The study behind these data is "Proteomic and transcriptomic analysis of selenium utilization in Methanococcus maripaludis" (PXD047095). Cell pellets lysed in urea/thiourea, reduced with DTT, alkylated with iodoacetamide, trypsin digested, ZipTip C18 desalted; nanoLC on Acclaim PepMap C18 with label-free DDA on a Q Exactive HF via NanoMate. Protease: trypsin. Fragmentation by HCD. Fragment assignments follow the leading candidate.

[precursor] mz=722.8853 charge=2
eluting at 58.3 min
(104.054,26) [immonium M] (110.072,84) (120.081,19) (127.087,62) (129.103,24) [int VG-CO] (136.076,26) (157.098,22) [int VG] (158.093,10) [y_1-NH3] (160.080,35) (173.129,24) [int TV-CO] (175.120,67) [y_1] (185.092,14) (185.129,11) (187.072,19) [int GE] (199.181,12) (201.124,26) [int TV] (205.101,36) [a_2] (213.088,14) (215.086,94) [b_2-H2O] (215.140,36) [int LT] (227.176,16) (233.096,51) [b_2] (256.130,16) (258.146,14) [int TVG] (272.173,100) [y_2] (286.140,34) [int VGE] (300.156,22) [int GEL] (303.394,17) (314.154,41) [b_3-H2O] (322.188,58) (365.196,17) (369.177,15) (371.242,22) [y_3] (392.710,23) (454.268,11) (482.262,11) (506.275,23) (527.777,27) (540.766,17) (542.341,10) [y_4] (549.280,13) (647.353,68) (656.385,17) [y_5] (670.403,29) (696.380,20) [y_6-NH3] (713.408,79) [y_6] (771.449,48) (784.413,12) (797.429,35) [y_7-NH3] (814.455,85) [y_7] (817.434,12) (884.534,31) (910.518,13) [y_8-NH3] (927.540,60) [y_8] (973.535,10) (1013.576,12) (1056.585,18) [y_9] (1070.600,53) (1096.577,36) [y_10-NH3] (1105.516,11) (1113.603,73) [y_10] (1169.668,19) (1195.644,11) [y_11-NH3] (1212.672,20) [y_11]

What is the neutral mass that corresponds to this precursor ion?
Multiplying (m/z − 1.00728) by 2 gives a neutral mass of 1443.756 Da.

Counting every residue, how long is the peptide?
13 residues long.

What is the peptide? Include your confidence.
MTVGELTGNK[Carbamyl]VPR
How sure: 90%

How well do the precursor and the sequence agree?
The mass error is +3.9 ppm, as the calculated m/z is 722.8825.

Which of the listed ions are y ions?
y1, y2, y3, y4, y5, y6, y7, y8, y9, y10 and y11.